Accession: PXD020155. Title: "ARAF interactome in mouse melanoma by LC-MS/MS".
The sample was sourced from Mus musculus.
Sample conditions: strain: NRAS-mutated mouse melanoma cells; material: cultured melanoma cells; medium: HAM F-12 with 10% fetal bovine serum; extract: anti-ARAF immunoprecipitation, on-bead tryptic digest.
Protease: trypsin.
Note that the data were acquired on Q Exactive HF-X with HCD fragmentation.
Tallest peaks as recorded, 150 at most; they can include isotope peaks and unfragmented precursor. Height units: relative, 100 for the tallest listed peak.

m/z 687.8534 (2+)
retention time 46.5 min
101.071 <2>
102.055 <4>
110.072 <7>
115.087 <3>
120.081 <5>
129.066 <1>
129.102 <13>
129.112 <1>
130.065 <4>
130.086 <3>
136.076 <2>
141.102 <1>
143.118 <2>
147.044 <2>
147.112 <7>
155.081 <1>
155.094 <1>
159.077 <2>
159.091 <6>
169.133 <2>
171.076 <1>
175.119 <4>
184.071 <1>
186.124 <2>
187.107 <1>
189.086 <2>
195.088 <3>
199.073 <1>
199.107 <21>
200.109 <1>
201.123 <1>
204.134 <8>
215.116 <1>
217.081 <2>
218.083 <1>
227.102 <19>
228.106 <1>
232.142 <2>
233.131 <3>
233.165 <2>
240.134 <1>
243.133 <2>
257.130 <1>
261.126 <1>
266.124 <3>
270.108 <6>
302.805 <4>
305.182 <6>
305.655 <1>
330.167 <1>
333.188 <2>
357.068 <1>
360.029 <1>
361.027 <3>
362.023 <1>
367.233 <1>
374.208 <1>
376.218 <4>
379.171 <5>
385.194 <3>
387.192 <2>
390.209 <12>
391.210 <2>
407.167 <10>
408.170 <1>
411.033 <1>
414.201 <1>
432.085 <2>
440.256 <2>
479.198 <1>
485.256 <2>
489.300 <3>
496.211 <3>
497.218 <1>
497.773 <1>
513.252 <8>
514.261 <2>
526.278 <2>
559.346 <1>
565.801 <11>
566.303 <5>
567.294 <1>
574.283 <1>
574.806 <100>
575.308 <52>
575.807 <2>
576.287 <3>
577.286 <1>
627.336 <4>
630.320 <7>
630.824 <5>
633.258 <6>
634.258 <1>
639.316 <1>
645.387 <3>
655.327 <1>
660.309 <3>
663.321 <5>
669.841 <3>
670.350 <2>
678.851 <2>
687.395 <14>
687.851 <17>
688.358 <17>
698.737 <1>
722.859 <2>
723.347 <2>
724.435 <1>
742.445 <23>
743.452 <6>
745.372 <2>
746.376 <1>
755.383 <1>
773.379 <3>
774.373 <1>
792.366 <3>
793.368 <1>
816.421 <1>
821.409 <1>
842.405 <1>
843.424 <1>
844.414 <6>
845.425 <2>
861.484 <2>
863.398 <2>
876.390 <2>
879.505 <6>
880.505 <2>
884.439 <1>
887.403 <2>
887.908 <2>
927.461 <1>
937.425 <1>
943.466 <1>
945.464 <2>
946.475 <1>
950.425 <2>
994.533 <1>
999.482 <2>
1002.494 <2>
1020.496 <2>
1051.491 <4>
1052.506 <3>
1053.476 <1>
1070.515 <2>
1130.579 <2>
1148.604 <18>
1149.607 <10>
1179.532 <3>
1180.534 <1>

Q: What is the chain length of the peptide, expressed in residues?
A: 14 amino acid residues.

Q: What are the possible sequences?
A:
1. PEPGDHPGVLATGK (confident, 99%)

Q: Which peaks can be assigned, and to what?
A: 574.806 -> y12^2+ | 575.308 -> y12^2+ 13C | 742.445 -> y8 | 199.107 -> a2 | 227.102 -> b2 | 1148.604 -> y12 | 687.851 -> precursor^2+ | 688.358 -> precursor^2+ 13C | 129.102 -> y1-18 | 565.801 -> y12-18^2+ | 407.167 -> internal PGDH | 1149.607 -> y12 13C | 204.134 -> y2 | 630.320 -> y13-18^2+ | 147.112 -> y1 | 110.072 -> immonium H | 305.182 -> y3 | 879.505 -> y9 | 743.452 -> y8 13C | 270.108 -> internal PGD | 633.258 -> b6 | 630.824 -> y13-18^2+ 13C | 566.303 -> y12-18^2+ 13C | 376.218 -> y4 | 102.055 -> immonium E | 130.086 -> y1-17 | 645.387 -> y7 | 496.211 -> b5 | 489.300 -> y5 | 1070.515 -> b11 | 1130.579 -> y12-18 | 186.124 -> y2-18 | 526.278 -> y11^2+ | 999.482 -> b10 | 678.851 -> precursor-18^2+ | 440.256 -> y9^2+ | 159.077 -> internal TG | 861.484 -> y9-18 | 391.210 -> internal HPGV | 575.807 -> y12^2+ 13C2 | 880.505 -> y9 13C | 497.773 -> y10^2+ | 200.109 -> a2 13C | 497.218 -> b5 13C | 228.106 -> b2 13C | 639.316 -> y13^2+ | 634.258 -> b6 13C | 408.170 -> internal PGDH 13C | 155.081 -> internal PG | 994.533 -> y10 | 724.435 -> y8-18 | 187.107 -> y2-17 | 367.233 -> internal PGVL

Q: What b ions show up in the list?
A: b2, b5, b6, b10 and b11.